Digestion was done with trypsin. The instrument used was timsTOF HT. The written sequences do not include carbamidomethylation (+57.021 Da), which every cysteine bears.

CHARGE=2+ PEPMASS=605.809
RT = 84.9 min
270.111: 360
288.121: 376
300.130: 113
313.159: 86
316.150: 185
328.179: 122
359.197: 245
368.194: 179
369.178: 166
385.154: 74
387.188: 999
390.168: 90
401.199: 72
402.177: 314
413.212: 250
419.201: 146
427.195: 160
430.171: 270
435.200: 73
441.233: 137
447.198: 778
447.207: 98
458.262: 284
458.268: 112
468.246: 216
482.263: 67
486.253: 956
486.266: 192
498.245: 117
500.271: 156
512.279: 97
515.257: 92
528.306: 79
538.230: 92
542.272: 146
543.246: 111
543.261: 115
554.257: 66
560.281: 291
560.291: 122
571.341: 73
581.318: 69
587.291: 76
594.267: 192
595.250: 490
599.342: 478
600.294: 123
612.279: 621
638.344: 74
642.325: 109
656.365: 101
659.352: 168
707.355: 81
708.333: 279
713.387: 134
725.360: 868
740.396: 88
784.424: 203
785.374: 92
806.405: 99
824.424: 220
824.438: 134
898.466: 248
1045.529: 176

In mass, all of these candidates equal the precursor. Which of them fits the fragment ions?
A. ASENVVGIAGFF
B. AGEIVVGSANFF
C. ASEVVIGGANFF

Pick C, ASEVVIGGANFF. b and y ions matched in the spectrum: 5 for A, 6 for B and 14 for C.

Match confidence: almost certain
Assignments: 313.159 y2; 427.195 y3; 612.279 y6; 725.360 y7; 824.424 y8; 288.121 b3; 387.188 b4; 486.253 b5; 599.342 b6; 656.365 b7; 713.387 b8; 784.424 b9; 898.466 b10; 1045.529 b11; 538.230 y5-NH3; 595.250 y6-NH3; 708.333 y7-NH3; 270.111 b3-H2O; 369.178 b4-H2O; 468.246 b5-H2O; 638.344 b7-H2O; 458.262 a5; 300.130 GGAN internal; 316.150 SEV internal